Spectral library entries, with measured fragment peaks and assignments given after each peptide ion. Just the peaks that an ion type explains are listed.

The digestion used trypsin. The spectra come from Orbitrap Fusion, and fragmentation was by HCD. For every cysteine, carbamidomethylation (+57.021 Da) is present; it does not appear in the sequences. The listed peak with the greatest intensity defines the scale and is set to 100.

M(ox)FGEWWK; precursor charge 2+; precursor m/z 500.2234
102.055	8	immonium E
120.081	100	immonium F
129.102	37	y_1-H2O
130.086	33	y_1-NH3
147.113	55	y_1
159.092	41	immonium W
267.116	49	a_2
295.111	8	b_2
333.192	32	y_2
373.151	8	internal GEW
468.224	56	precursor-CH4SO 2+
519.271	16	y_3
705.334	44	y_5
852.402	14	y_6
Match probability: 0.99

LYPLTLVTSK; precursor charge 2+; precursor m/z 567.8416
129.102	19	y_1-H2O
130.086	7	y_1-NH3
136.076	81	immonium Y
147.113	17	y_1
173.128	16	internal VT-CO
183.149	37	internal PL-CO
187.144	12	internal LT-CO
201.123	21	internal VT
211.144	21	internal PL
215.139	9	internal LT
249.160	100	a_2
277.155	18	b_2
294.181	7	internal PLT-H2O
312.192	7	internal PLT
335.193	11	y_3
420.763	18	y_8-H2O 2+
425.276	9	internal PLTL
429.768	86	y_8 2+
434.261	9	y_4
524.344	7	internal PLTLV
547.345	8	y_5
648.393	48	y_6
743.465	7	y_7-H2O
761.477	18	y_7
858.528	94	y_8
Match probability: 0.99

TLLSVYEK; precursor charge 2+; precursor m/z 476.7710
129.102	8	y_1-H2O
130.086	4	y_1-NH3
136.076	14	immonium Y
147.113	9	y_1
173.128	2	internal LS-CO
187.144	100	a_2
197.128	3	b_2-H2O
201.123	4	internal LS
215.139	28	b_2
258.145	5	y_2-H2O
276.156	8	y_2
293.113	4	internal YE
350.172	2	internal SVY
439.219	15	y_3
479.215	2	internal SVYE
538.288	5	y_4
625.320	21	y_5
720.393	2	y_6-H2O
738.404	50	y_6
851.487	3	y_7
Match probability: 0.99

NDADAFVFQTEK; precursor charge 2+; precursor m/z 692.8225
129.102	55	y_1-H2O
130.086	18	y_1-NH3
147.113	34	y_1
202.082	37	a_2
213.050	11	b_2-NH3
230.077	100	b_2
258.145	16	y_2-H2O
276.155	17	y_2
284.087	24	b_3-NH3
301.114	42	b_3
302.098	13	internal DAD
334.140	12	internal DAF
377.203	41	y_3
399.114	11	b_4-NH3
416.141	28	b_4
433.208	11	internal DAFV
505.261	22	y_4
652.329	62	y_5
751.397	48	y_6
898.465	48	y_7
969.501	35	y_8
1084.527	43	y_9
1155.563	24	y_10
Match probability: 0.99